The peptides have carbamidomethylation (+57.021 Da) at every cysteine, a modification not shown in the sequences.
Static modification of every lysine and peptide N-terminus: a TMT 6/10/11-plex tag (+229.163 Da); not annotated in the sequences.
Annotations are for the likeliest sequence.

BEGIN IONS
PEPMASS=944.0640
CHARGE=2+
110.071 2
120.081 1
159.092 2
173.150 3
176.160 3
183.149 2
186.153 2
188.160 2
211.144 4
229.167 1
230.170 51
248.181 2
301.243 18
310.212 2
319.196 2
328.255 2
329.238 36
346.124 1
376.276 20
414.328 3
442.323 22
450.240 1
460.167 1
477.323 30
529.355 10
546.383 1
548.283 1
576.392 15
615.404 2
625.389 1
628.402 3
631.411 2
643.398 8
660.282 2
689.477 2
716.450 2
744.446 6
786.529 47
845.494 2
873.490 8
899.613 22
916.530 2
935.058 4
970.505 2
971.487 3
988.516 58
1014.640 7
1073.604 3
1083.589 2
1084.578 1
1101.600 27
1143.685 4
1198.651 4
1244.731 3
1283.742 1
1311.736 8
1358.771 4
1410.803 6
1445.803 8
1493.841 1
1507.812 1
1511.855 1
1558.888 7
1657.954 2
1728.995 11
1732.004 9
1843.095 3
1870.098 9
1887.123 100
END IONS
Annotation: 376.276 (y1 +K), 477.323 (y2 +T), 576.392 (y3 +V), 689.477 (y4 +L), 786.529 (y5 +P), 899.613 (y6 +L), 1014.640 (y7 +D), 1143.685 (y8 +E), 1244.731 (y9 +T), 1358.771 (y10 +N), 1445.803 (y11 +S), 1558.888 (y12 +L), 329.238 (b1 +V), 442.323 (b2 +L), 529.355 (b3 +S), 643.398 (b4 +N), 744.446 (b5 +T), 873.490 (b6 +E), 988.516 (b7 +D), 1101.600 (b8 +L), 1198.651 (b9 +P), 1311.736 (b10 +L), 1410.803 (b11 +V), 1511.855 (b12 +T), 625.389 (b4-H2O), 970.505 (b7-H2O), 971.487 (b7-NH3), 1083.589 (b8-H2O), 1084.578 (b8-NH3), 1493.841 (b12-H2O), 301.243 (a1), 414.328 (a2), 615.404 (a4), 716.450 (a5), 845.494 (a6), 1073.604 (a8), 1283.742 (a10), 935.058 (precursor-H2O(2+)), 1887.123 (precursor), 183.149 (int. LP-CO), 211.144 (int. LP), 310.212 (int. PLV), 346.124 (int. TED), 460.167 (int. NTED), 230.170 (tag ion)
Proposed sequence: VLSNTEDLPLVTK [firm]
Mods: only the fixed ones
Formula: C79[13C]8H149N17[15N]2O26
Precursor mass error: +0.2 ppm
Backbone bonds with an ion: 12 of 12
Residues the ladder does not order: none

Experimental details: Biological source: Homo sapiens. Sample details: material: esophageal biopsy; multiplexed: Barrett's esophagus, paired adjacent normal and non-Barrett's control biopsies. The protease here was trypsin. Measurements were performed with Q Exactive HF-X as the instrument. Processing: isotope clusters collapsed and converted to charge 1; other peaks left as measured.